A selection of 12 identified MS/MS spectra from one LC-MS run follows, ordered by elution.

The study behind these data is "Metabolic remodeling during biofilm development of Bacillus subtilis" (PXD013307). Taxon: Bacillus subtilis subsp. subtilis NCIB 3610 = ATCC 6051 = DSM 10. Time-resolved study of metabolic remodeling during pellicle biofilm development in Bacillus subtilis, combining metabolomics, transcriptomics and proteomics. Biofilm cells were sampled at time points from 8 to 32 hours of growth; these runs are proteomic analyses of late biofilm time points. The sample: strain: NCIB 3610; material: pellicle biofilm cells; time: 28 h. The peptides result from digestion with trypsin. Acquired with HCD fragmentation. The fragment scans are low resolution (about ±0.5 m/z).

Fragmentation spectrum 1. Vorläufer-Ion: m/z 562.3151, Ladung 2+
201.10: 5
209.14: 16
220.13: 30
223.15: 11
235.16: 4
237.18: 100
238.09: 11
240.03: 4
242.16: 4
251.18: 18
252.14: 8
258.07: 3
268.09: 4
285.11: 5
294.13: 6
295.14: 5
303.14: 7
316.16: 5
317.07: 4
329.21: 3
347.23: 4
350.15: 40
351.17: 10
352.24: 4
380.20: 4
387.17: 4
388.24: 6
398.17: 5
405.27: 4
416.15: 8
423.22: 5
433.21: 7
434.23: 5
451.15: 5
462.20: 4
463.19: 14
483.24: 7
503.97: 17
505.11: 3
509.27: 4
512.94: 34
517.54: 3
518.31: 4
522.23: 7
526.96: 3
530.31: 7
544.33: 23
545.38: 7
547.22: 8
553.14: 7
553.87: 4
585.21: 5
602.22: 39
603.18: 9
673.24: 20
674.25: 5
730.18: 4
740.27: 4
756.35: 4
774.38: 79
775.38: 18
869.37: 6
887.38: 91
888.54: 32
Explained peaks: {"y6": 602.22, "y7 +A": 673.24, "y8 +T": 774.38, "y9 +L": 887.38, "y10^2 +H": 512.94, "b2 +VH": 237.18, "b3 +L": 350.15, "b4 +T": 451.15, "b5 +A": 522.23, "y3-NH3": 316.16, "y4-H2O": 416.15, "y6-NH3": 585.21, "y8-H2O": 756.35, "y9-H2O": 869.37, "b4-H2O": 433.21, "a2": 209.14, "a4": 423.22, "b3+i": 351.17, "y6+i": 603.18, "y7+i": 674.25, "y8+i": 775.38, "y9+i": 888.54}
Best candidate: VHLTAPATASR (prob. 0.99)

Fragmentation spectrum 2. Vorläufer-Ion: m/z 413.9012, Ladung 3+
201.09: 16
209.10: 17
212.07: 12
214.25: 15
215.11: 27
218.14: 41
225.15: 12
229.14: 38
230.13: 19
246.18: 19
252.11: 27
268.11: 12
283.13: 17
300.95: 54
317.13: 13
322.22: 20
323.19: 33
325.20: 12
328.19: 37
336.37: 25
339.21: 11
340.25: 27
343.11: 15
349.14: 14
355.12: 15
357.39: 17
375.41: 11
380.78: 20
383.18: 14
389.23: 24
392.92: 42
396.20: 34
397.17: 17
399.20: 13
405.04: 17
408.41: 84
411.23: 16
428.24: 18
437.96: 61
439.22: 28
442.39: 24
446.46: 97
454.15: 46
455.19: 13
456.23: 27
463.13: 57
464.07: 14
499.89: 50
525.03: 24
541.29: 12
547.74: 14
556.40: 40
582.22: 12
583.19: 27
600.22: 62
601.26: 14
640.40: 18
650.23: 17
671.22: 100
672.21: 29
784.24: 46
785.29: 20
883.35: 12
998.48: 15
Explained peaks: {"y2 +AK": 218.14, "y3 +M": 349.14, "y4 +N": 463.13, "y5 +H": 600.22, "y5^2": 300.95, "y6 +A": 671.22, "y6^2": 336.37, "y7 +I": 784.24, "y7^2": 392.92, "y8 +V": 883.35, "y8^2": 442.39, "y9 +D": 998.48, "y9^2": 499.89, "y10^2 +I": 556.40, "b4": 456.23, "b6 +IA": 640.40, "b7^2 +H": 389.23, "b8^2 +N": 446.46, "y5-NH3": 583.19, "b4-NH3": 439.22, "a4": 428.24, "y2-NH3 or y5^3": 201.09, "y4+i": 464.07, "y5+i": 601.26, "y6+i": 672.21, "y7+i": 785.29}
Best candidate: KIDVIAHNMAK (prob. 0.99)

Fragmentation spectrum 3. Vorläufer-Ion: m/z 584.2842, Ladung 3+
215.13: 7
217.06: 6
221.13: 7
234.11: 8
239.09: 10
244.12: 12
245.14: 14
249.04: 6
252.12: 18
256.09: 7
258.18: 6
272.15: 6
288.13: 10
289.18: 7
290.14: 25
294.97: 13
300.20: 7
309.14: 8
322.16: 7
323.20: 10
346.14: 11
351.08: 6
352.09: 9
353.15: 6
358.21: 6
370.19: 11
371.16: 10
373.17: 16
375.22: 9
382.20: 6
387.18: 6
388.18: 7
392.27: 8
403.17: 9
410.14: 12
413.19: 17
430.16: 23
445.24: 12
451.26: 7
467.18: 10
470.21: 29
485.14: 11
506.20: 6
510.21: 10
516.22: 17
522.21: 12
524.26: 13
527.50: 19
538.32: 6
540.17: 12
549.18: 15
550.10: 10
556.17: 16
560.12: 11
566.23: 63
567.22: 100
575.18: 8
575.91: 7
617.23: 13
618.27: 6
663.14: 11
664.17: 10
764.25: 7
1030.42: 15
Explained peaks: {"y3 +GNR": 346.14, "y4 +V": 445.24, "y5 +A": 516.22, "y6 +T": 617.23, "y6^2": 309.14, "y7 +F": 764.25, "b3 +AGD": 244.12, "b7^2": 387.18, "y2-NH3": 272.15, "b5-H2O": 470.21, "b9-H2O^2": 485.14}
Best candidate: AGDDEREITFTAVGNR (prob. 0.99)

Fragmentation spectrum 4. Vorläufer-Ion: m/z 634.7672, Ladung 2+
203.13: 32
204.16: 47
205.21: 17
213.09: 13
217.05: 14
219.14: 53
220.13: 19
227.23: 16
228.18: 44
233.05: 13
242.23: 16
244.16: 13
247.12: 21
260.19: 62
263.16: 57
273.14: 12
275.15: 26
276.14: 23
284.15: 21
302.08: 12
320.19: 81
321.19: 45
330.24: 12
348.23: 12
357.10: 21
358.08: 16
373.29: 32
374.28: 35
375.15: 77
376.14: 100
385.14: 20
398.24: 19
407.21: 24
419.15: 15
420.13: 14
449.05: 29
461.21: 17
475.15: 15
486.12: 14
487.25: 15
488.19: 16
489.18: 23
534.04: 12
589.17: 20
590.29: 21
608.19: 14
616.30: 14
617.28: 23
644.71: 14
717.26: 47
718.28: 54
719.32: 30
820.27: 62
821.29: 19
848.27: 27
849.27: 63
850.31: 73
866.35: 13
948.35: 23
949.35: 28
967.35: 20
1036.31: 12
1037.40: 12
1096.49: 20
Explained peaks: {"y5": 608.19, "y7 +PD": 820.27, "b2 +M(+15.99)D": 263.16, "b3 +W": 449.05, "y7+i": 821.29}
Best candidate: M(+15.99)DWPDANFEK (prob. 0.90)

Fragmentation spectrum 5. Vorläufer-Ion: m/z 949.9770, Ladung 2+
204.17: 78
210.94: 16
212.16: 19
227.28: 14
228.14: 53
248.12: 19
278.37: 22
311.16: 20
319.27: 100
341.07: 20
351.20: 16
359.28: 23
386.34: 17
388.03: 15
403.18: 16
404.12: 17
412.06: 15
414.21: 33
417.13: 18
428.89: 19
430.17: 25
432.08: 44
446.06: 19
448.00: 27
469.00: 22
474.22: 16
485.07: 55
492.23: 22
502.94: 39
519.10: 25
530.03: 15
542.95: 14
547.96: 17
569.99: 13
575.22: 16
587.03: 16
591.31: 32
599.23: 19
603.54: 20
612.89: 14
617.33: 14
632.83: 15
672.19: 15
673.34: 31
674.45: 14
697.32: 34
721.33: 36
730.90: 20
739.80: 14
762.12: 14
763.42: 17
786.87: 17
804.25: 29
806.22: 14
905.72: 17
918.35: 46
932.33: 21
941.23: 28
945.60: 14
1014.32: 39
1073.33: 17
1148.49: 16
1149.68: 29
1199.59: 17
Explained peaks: {"y2 +MK": 278.37, "y5 +IAE": 591.31, "y9": 1014.32, "b2 +VQ": 228.14, "b3 +L": 341.07, "a7": 673.34, "precursor-H2O^2": 941.23}
Best candidate: VQLM(+15.99)GGVALHDGNIAEMK (prob. 0.90)

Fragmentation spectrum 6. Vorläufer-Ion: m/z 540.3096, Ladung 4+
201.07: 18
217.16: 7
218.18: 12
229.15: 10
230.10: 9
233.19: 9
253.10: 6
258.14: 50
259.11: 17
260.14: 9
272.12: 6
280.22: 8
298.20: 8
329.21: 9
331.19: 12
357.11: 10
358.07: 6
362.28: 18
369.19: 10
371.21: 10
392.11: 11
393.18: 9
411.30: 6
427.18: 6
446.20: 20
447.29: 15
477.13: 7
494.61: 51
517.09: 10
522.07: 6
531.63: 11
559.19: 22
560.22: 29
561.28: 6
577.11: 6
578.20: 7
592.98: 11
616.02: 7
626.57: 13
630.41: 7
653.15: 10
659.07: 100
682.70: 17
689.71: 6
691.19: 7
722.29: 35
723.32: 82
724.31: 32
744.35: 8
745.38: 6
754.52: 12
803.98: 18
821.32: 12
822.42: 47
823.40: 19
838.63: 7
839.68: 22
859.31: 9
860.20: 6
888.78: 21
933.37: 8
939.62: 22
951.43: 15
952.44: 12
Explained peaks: {"y5": 630.41, "y6 +N": 744.35, "y7 +D": 859.31, "y15^2": 888.78, "y15^3": 592.98, "y16^3 +T": 626.57, "y17^3 +P": 659.07, "y18^3 +A": 682.70, "b15^2": 821.32, "y3-NH3": 371.21, "y7+i": 860.20}
Best candidate: IAPTVAVKYDKLDNIEQLK (prob. 0.99)

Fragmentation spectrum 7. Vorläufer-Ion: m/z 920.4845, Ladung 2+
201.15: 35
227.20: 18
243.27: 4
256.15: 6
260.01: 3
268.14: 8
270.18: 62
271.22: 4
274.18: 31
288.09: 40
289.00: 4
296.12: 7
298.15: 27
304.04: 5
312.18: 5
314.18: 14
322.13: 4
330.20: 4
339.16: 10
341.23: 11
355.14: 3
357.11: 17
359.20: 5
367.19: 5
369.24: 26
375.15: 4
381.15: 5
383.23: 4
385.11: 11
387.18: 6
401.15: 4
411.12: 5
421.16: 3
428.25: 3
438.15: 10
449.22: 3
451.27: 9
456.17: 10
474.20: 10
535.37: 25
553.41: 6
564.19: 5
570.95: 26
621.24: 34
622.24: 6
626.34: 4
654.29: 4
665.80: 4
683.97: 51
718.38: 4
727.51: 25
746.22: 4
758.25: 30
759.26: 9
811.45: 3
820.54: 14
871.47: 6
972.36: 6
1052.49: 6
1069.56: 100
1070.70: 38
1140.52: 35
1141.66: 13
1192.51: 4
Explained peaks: {"y2 +ER": 304.04, "y3 +F": 451.27, "y4 +L": 564.19, "y5 +G": 621.24, "y6 +H": 758.25, "y7 +L": 871.47, "y9 +PT": 1069.56, "y9^2": 535.37, "y10 +A": 1140.52, "y10^2": 570.95, "y12^2 +PE": 683.97, "y13^2 +S": 727.51, "y15^2 +SV": 820.54, "b2 +TV": 201.15, "b3 +S": 288.09, "b4 +V": 387.18, "b5 +S": 474.20, "y9-NH3": 1052.49, "b3-H2O": 270.18, "b4-H2O": 369.24, "b5-H2O": 456.17, "a3": 260.01, "a4": 359.20, "y5+i": 622.24, "y6+i": 759.26, "y9+i": 1070.70, "y10+i": 1141.66}
Best candidate: TVSVSPEAPTLHGLFER (prob. 0.99)

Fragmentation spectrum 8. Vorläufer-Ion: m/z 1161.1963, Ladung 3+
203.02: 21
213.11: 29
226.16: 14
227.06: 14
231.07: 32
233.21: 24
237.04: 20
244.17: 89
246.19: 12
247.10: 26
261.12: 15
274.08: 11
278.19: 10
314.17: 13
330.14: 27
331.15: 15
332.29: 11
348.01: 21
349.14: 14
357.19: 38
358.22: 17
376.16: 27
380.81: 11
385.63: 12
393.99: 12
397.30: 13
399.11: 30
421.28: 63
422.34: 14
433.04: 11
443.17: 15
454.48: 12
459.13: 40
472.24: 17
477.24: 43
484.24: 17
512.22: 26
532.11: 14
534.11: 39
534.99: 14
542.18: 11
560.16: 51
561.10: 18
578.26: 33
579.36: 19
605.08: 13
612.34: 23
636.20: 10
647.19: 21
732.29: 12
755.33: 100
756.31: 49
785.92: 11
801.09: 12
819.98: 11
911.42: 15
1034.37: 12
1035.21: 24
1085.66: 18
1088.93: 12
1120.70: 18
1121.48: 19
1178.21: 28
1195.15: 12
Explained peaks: {"y2 +PK": 244.17, "y3 +L": 357.19, "y4 +D": 472.24, "y7 +PGE": 755.33, "y9 +GV": 911.42, "y18^2": 1034.37, "y20^2 +AT": 1120.70, "b2 +ET": 231.07, "b3 +Y": 393.99, "y2-H2O": 226.16, "b2-H2O": 213.11, "b3-H2O": 376.16, "b4-H2O": 477.24, "b5-H2O": 578.26, "a2": 203.02, "y7+i": 756.31}
Best candidate: ETYTTPYC(+57.02)IIATGYYDHPNYM(+15.99)GVPGEDLPK (prob. 0.90)

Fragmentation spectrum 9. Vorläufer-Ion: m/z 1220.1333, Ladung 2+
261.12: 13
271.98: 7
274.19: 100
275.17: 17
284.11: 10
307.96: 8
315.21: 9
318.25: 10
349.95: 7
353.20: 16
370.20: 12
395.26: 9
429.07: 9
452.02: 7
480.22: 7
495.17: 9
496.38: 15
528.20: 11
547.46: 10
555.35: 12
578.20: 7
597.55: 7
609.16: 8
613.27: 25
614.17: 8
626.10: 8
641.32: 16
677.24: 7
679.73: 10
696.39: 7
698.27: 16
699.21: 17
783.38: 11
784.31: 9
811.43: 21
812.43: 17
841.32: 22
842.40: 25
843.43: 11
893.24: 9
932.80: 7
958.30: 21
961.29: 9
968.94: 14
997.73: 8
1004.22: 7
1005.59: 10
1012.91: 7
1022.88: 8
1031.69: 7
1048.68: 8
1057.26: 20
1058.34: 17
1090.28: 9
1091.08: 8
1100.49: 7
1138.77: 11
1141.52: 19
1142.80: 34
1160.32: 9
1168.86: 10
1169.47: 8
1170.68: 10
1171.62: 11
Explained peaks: {"y2 +VR": 274.19, "y7": 841.32, "y10 +GQD": 1141.52, "y20^2": 1090.28, "b2 +FI": 261.12, "b6": 641.32, "b7 +G": 698.27, "b8 +I": 811.43, "b11 +FVI": 1170.68, "a6": 613.27, "a8": 783.38}
Best candidate: FIVSGHGIFVIQGQDGTFFDVR (prob. 0.99)

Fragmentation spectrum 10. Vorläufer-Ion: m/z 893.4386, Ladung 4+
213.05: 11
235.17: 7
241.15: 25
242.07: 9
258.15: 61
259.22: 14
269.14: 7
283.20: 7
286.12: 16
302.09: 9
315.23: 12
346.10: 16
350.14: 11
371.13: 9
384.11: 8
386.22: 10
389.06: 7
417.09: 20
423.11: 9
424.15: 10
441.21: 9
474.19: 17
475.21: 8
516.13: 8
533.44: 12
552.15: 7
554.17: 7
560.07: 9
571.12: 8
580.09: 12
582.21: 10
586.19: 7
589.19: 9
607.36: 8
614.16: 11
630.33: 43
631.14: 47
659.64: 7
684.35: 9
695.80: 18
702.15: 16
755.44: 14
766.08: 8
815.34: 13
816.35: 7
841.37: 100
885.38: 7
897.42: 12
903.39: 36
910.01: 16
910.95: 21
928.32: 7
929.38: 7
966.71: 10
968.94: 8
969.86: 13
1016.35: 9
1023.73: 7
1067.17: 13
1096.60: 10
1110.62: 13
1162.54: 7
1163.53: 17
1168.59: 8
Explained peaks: {"y3 +NGR": 346.10, "y4 +Q": 474.19, "y5 +D": 589.19, "y7 +LI": 815.34, "y8 +I": 928.32, "y9^2 +H": 533.44, "y10 +P": 1162.54, "y11^2 +P": 630.33, "y13^2 +LH": 755.44, "y15^2 +GD": 841.37, "y16^2 +H": 910.01, "y17^2 +I": 966.71, "b2 +WV": 286.12, "b4 +DD": 516.13, "b5 +D": 631.14, "b6 +A": 702.15, "b3-NH3": 384.11, "a2": 258.15, "y7+i": 816.35}
Best candidate: WVDDDAYWPGFSSLIHGDLHPPHILIDQNGR (prob. 0.99)

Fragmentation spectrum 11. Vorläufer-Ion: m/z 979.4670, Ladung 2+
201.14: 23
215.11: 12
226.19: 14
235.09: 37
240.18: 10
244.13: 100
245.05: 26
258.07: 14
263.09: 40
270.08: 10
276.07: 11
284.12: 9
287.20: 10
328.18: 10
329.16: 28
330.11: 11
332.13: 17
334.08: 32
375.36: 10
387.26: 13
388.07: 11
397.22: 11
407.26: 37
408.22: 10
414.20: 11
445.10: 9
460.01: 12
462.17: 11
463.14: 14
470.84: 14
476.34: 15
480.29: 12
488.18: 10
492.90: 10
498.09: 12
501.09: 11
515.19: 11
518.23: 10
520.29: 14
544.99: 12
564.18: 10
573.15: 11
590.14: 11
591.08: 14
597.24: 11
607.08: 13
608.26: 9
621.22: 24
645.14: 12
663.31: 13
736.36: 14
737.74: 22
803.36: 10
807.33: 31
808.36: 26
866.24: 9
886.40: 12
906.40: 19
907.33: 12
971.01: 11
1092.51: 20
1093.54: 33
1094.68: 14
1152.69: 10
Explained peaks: {"y2 +PK": 244.13, "y3 +Y": 407.26, "y4 +L": 520.29, "y5 +T": 621.22, "y6 +D": 736.36, "y7 +A": 807.33, "y8 +V": 906.40, "y9 +W": 1092.51, "b2 +MM": 263.09, "b3 +A": 334.08, "b4 +E": 463.14, "b5 +Q": 591.08, "b7 +FQ": 866.24, "y2-H2O": 226.19, "b4-H2O": 445.10, "b5-H2O": 573.15, "a2": 235.09, "y3+i": 408.22, "y8+i": 907.33}
Best candidate: MMAEQFQWVADTLYPK (prob. 0.99)

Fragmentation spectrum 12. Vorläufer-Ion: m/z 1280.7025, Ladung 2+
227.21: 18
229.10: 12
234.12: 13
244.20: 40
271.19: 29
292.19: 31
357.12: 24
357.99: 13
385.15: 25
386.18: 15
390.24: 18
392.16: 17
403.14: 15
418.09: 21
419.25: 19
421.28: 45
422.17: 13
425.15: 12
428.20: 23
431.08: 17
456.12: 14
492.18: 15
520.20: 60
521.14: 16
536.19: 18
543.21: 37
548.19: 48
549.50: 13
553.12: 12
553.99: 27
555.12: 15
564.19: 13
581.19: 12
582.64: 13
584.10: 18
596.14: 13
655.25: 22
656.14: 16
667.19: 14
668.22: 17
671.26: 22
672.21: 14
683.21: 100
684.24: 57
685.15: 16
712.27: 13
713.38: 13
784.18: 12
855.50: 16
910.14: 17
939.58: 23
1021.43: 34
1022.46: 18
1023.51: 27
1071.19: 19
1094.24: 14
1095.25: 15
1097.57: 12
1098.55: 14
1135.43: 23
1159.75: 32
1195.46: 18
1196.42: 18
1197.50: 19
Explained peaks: {"y2 +PK": 244.20, "y3 +L": 357.12, "y5 +GE": 543.21, "y6 +K": 671.26, "y8 +AI": 855.50, "y10 +EL": 1097.57, "y17^2": 939.58, "y18^2 +Y": 1021.43, "b2 +YK": 292.19, "b3 +E": 421.28, "b4 +V": 520.20, "b5 +Y": 683.21, "b3-H2O": 403.14, "a4": 492.18, "a5": 655.25, "b3+i": 422.17, "b4+i": 521.14, "b5+i": 684.24}
Best candidate: YKEVYPELAEQLELAIKGELPK (prob. 0.99)